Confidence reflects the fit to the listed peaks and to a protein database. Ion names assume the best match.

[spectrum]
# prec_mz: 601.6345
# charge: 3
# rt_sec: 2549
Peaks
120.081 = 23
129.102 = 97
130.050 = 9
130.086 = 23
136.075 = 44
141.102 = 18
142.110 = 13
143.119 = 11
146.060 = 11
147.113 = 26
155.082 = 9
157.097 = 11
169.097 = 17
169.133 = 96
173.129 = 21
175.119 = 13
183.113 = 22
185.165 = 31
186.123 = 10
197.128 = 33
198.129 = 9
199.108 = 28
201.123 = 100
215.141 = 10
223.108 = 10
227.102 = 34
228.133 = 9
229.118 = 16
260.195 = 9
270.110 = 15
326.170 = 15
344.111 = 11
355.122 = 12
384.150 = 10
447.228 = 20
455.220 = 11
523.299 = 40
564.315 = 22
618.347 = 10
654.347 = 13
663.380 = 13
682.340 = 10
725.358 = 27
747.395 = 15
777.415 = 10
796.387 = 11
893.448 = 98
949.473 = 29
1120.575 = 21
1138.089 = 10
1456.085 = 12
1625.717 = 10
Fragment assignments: {"y1+ +R": 175.119, "y4+ +KYG": 523.299, "y6+ +SD": 725.358, "y8+ +PA": 893.448, "y8++": 447.228, "y11+ +GGL": 1120.575, "b2+ +DI": 229.118, "b3+ +P": 326.170, "a2+": 201.123, "internal GGL": 228.133, "imm Y": 136.075}
Proposed sequence: DIPVEEGGLPASDKYGR
ID confidence: firm
PTMs: none | Chemical formula: C78H123N21O28 | Error: -1.6 ppm | Bonds covered: 7 of 16 | Protein: Probable carboxypeptidase AFUA_6G06800 (AFUA_6G06800, Q4WNC9) | Position in protein: 279-295 | Peptide ends: one end was not made by the enzyme

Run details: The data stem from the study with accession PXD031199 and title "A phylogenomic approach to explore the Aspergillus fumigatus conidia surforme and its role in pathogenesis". Sample details: material: conidial surface peptides (trypsin shaving); medium: potato dextrose agar. Digestion: trypsin. Instrument = Q Exactive HF.